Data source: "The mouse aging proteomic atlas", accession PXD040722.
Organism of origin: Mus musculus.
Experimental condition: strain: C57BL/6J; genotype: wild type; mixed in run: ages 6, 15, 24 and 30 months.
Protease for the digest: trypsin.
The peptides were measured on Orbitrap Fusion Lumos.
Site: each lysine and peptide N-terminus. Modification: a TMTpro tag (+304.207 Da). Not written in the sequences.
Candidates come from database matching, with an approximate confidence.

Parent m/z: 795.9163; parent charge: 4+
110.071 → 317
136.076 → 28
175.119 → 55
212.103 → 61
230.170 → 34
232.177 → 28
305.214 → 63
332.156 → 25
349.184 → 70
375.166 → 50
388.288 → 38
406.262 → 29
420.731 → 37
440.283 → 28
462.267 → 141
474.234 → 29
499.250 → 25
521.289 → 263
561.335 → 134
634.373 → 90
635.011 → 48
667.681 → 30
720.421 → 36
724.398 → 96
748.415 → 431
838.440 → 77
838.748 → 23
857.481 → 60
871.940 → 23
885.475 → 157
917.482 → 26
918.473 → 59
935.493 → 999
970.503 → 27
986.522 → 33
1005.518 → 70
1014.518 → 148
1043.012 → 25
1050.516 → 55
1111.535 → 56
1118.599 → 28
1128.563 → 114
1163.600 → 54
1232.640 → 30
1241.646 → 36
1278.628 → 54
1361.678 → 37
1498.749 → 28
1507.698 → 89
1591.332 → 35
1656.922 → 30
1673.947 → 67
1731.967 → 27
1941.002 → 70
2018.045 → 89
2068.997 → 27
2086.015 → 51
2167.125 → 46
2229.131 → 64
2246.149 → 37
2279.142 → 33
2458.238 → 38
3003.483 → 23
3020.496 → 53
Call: TDLNHENLKGGDDLDPNYVLSSR
Certainty: confident
PTMs: only the fixed ones
Bond coverage: 19 of 22
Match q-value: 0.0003
Protein: Creatine kinase M-type (Ckm, P07310)
Position in protein: 108-130
Residues the ladder does not order: G10-D12
Peak annotations: 935.493 [y8], 748.415 [b4], 110.071 [Imm-H], 521.289 [b2], 885.475 [b5], 1014.518 [b6], 462.267 [y4], 561.335 [y5], 1128.563 [b7], 724.398 [y6], 634.373 [b3], 1507.698 [y14], 2018.045 [b13], 838.440 [y7], 349.184 [y3], 1673.947 [b9], 2229.131 [b15-17], 305.214 [tag ion], 212.103 [int PN], 857.481 [b10-17^2], 918.473 [y8-17], 1111.535 [b7-17], 175.119 [y1], 1050.516 [y9], 1278.628 [y11], 1163.600 [y10], 375.166 [int PNY], 635.011 [b12^3], 2167.125 [y17], 2246.149 [b15], 720.421 [a4], 1241.646 [b8], 2279.142 [y18-17], 986.522 [a6], 1656.922 [b9-17], 406.262 [b1], 474.234 [int PNYV], 136.076 [Imm-Y], 970.503 [y15^2], 917.482 [y8-18], 332.156 [y3-17], 499.250 [b6-17^2]